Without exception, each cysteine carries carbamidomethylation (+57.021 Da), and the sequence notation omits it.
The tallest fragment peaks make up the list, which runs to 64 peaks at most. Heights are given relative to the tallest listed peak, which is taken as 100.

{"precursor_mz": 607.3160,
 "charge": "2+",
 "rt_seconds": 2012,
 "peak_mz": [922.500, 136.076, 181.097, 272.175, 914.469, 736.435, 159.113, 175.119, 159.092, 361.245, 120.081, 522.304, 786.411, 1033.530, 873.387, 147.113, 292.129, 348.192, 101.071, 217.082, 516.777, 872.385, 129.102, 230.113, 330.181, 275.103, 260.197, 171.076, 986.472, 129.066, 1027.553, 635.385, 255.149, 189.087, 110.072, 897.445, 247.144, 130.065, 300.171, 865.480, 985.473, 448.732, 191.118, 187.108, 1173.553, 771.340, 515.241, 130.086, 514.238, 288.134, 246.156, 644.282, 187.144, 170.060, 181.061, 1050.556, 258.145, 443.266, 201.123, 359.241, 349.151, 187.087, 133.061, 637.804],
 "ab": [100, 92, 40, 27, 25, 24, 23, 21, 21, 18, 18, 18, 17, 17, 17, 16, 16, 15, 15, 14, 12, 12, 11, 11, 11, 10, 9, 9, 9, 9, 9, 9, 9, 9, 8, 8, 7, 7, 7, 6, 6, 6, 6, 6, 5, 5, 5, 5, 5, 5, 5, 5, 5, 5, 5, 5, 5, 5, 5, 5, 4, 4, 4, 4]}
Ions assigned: 101.071 -> immonium Q, 136.076 -> immonium Y, 175.119 -> y1, 246.156 -> y2, 275.103 -> b2-NH3, 292.129 -> b2, 348.192 -> internal YLA, 349.151 -> b3, 359.241 -> y3, 516.777 -> y9-H2O++, 522.304 -> y4, 635.385 -> y5, 736.435 -> y6, 865.480 -> y7, 922.500 -> y8, 1033.530 -> y9-NH3, 1050.556 -> y9
Possible sequences:
  YQGETIYLAR (0.99)
Mods: none; Molecular formula: C55H84N14O17; Monoisotopic mass: 1212.6139 Da; Error: +2.9 ppm; Explained intensity: 44%; Backbone bonds with an ion: 9 of 9; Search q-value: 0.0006; Protein: Cytochrome bc1 complex Rieske iron-sulfur subunit (qcrA, P9WH23); Residues: 254-263; Protein's organism: Mycobacterium tuberculosis; Order not fixed by the main ion series: none
Likely also present: TDTQVTWLTQESHDR (3+), giving 217.082 -> b2, 514.238 -> y4, 771.340 -> y6, 872.385 -> y7, 985.473 -> y8

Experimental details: Organisms in this study: Homo sapiens and Mycobacterium tuberculosis H37Rv. Conditions of this sample: material: exhaled breath condensate; extract: total protein, trypsin digest. Digestion of the proteins employed trypsin. Which instrument? Q Exactive HF-X.